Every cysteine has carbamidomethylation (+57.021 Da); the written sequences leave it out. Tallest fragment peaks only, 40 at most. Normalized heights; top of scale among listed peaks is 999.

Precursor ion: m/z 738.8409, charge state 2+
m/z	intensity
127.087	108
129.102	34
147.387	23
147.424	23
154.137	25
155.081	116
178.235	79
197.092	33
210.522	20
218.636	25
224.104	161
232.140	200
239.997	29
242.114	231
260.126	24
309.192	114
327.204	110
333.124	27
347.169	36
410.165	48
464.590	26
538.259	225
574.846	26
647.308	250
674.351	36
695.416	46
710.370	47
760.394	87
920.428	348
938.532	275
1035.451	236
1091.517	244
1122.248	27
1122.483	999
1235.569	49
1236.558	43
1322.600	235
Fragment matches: a2 at 127.087 | b2 at 155.081 | b3-H2O at 224.104 | y2 at 232.140 | b3 at 242.114 | y3 at 347.169 | y6 at 647.308 | y7 at 760.394 | y8 at 920.428 | y9 at 1035.451 | y10 at 1122.483 | y11 at 1235.569 | y12 at 1322.600
Possible identities:
* GPSISDCISNVDGR, almost certain, 99%
Molecular formula: C58H97N19O24S; Calculated monoisotopic mass: 1475.6675 Da; Precursor error: -0.1 ppm; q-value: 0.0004; From protein: Charged multivesicular body protein 5 (LOC113500418, A0A7E5W941); Neutral mass: 1475.667 Da; Termini: one end was not made by the enzyme; Order not shown by the fragments: G1-P2, S9-V11, G13-R14

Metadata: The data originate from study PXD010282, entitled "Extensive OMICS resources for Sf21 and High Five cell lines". Species in the dataset: Spodoptera frugiperda and Trichoplusia ni. Experimental condition: strain: High Five; material: cells; extract: tryptic peptides, high pH reversed-phase prefractionated; method: MaxQuant Andromeda peak list, HCD FTMS. The digest was prepared with trypsin. Where isotope peaks gave a fragment's charge, it was converted to its singly charged m/z.